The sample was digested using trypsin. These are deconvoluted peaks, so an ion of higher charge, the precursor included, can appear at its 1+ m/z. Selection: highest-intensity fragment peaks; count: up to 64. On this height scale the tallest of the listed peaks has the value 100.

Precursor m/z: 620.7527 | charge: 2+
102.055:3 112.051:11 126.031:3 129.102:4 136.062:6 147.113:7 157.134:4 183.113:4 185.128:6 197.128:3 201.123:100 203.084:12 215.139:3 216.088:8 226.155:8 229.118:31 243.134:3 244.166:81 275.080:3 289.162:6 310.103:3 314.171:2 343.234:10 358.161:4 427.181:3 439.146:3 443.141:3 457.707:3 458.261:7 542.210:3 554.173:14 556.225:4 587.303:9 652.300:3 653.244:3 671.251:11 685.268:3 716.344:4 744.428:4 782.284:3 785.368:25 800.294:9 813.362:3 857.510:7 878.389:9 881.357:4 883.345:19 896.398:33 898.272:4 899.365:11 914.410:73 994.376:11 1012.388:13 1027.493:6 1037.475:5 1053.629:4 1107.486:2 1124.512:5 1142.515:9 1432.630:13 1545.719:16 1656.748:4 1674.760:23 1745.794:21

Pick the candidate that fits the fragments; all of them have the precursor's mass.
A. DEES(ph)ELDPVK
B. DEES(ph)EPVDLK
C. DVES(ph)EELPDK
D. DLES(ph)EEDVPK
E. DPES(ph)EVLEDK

DLES(ph)EEDVPK, option D.

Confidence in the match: 99%
Labelled peaks: 102.055 [immonium E], 129.102 [y1-H2O], 147.113 [y1], 197.128 [internal VP], 201.123 [a2], 215.139 [internal LE-CO], 226.155 [y2-H2O], 229.118 [b2], 243.134 [internal LE], 244.166 [y2], 343.234 [y3], 358.161 [b3], 427.181 [b4-H3PO4], 457.707 [y8-H3PO4++], 458.261 [y4], 556.225 [b5-H3PO4], 587.303 [y5], 685.268 [b6-H3PO4], 716.344 [y6], 785.368 [y7-H3PO4], 800.294 [b7-H3PO4], 883.345 [y7], 898.272 [b7], 899.365 [b8-H3PO4], 914.410 [y8-H3PO4], 994.376 [y8-H2O], 1012.388 [y8], 1027.493 [y9-H3PO4]